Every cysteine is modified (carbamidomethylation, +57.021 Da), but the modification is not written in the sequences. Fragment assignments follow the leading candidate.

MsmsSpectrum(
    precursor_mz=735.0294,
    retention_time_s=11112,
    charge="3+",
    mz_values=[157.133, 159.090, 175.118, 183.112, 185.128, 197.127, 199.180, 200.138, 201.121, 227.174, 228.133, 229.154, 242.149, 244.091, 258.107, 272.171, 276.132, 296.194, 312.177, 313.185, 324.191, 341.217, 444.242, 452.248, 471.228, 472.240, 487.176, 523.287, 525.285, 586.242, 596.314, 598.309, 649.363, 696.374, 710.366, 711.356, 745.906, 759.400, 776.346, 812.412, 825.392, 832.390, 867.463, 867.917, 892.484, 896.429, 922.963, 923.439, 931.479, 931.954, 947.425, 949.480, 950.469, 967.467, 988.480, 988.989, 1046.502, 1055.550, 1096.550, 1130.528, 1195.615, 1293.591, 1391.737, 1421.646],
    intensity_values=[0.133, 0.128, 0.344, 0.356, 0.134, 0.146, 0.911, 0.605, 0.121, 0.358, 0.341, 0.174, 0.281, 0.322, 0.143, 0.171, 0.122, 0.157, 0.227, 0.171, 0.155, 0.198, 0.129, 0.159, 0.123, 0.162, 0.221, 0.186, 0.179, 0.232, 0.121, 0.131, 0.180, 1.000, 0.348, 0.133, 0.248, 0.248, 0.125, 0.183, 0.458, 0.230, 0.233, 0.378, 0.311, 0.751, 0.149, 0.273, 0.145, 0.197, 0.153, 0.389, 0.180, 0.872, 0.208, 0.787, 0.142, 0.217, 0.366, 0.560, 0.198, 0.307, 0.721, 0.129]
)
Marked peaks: 175.118 -> y1; 312.177 -> y2; 525.285 -> y4; 710.366 -> y6; 825.392 -> y7; 896.429 -> y8; 967.467 -> y9; 1130.528 -> y10; 1293.591 -> y11; 1421.646 -> y12; 832.390 -> y14(2+); 867.917 -> y15(2+); 988.480 -> y17(2+); 228.133 -> b2; 341.217 -> b3; 324.191 -> b3-NH3; 452.248 -> b4-NH3; 523.287 -> b5-NH3; 892.484 -> b8-H2O; 1055.550 -> b9-H2O; 200.138 -> a2; 157.133 -> internal AL-CO; 185.128 -> internal AL; 242.149 -> internal LQ; 258.107 -> internal EQ; 313.185 -> internal LQA
First choice: QVLQALEQYYAADNANVHR
Certainty: secure, 99%
PTMs: none
Elemental formula: C96H147N29O31
Calculated mass: 2202.0818 Da
Explained intensity: 44%
Cleavages seen: 14 of 18
Order not fixed by the main ion series: Q1-V2, L6-E7, N14-A15, N16-V17
Probably mixed in: LIDQDQVPVVFGGWTSASRK/3 at m/z 735.06, with 227.174 -> b2; 649.363 -> y6; 812.412 -> b7; 949.480 -> y9; 1096.550 -> y10; 1195.615 -> y11; 1391.737 -> y13

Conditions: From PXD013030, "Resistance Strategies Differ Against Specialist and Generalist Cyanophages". Recorded for this sample: organism: Synechococcus; treatment: cyanophage infection. The digest was prepared with trypsin. MS2 spectra: HCD, acquired on Q Exactive.